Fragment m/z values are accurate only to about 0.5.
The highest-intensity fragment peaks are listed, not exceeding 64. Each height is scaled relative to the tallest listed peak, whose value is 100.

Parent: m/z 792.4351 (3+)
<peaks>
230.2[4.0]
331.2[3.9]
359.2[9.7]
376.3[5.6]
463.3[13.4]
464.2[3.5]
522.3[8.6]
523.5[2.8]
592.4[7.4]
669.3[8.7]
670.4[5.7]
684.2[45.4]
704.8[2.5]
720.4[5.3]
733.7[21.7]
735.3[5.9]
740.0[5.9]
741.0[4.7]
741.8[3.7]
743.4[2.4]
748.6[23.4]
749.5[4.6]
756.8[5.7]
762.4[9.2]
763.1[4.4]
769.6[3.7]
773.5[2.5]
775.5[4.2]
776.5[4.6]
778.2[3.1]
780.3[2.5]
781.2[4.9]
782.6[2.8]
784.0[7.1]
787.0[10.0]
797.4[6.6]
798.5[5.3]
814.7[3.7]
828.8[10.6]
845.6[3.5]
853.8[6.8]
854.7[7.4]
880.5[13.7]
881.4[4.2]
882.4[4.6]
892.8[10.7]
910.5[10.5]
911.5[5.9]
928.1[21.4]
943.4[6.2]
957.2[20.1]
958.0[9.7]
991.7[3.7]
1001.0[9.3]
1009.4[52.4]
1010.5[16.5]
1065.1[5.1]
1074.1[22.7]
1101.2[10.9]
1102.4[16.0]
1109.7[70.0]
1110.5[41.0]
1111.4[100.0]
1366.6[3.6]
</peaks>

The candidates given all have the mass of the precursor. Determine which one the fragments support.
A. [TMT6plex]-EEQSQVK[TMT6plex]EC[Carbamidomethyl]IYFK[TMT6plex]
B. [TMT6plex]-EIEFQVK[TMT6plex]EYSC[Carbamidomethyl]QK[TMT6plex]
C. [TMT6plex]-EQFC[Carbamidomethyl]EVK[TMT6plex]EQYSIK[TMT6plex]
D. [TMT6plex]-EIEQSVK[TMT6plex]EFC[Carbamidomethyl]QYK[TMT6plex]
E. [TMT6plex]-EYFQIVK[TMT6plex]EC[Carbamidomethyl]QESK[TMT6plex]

E, which is [TMT6plex]-EYFQIVK[TMT6plex]EC[Carbamidomethyl]QESK[TMT6plex].

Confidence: 99%
What each peak is:
m/z 331.2: a1
m/z 359.2: b1
m/z 376.3: y1
m/z 463.3: y2
m/z 464.2: y2 M+1
m/z 522.3: b2
m/z 592.4: y3
m/z 669.3: b3
m/z 684.2: b7++ or y7++
m/z 720.4: y4
m/z 733.7: y8++
m/z 748.6: b8++
m/z 780.3: b4-NH3
m/z 797.4: b4
m/z 828.8: b9++
m/z 880.5: y5
m/z 881.4: y5 M+1
m/z 892.8: b10++
m/z 910.5: b5
m/z 911.5: b5 M+1
m/z 957.2: b11++
m/z 1001.0: b12++